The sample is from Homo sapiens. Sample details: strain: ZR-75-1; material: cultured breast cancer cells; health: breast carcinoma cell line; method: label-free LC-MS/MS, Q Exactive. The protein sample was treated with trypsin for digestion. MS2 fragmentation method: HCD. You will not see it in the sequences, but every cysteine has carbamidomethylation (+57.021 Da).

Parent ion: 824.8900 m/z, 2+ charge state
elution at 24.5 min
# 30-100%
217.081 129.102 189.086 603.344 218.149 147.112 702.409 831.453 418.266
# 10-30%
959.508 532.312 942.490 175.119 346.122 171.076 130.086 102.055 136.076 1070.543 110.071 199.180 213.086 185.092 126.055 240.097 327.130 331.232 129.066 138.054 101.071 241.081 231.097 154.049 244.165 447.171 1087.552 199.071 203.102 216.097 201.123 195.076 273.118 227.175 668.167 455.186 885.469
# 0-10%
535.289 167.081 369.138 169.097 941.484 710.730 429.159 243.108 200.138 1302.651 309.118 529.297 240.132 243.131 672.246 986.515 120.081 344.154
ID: SEETNQQEVANSLAK as its M+1 isotope, more likely than not, 70%; SEETN(deam)QQEVANSLAK, less likely, 15%
A deamidated peptide is hard to tell from a heavier isotope of the unmodified one.
Protein match: DnaJ homolog subfamily C member 13 (DNAJC13, O75165) | Precursor neutral mass: 1647.765 Da (M+1 peak)
Annotation for the first candidate: b_2 217.081, y_1-H2O 129.102, a_2 189.086, y_6 603.344, y_2 218.149, y_1 147.112, y_7 702.409, y_8 831.453, y_4 418.266, y_9 959.508, y_5 532.312, y_9-NH3 942.490, b_3 346.122, y_1-NH3 130.086, Imm-E 102.055, y_10-NH3 1070.543, internal-ET-H2O 213.086, y_3 331.232, Imm-Q 101.071, internal-ET 231.097, b_4 447.171, b_2-H2O 199.071, internal-ET-CO 203.102, internal-TN 216.097, y_2-NH3 201.123, internal-ANS 273.118, y_10-H2O++ 535.289, b_4-H2O 429.159, internal-NQ 243.108, y_2-H2O 200.138, y_12 1302.651, b_6-NH3 672.246, internal-TNQ 344.154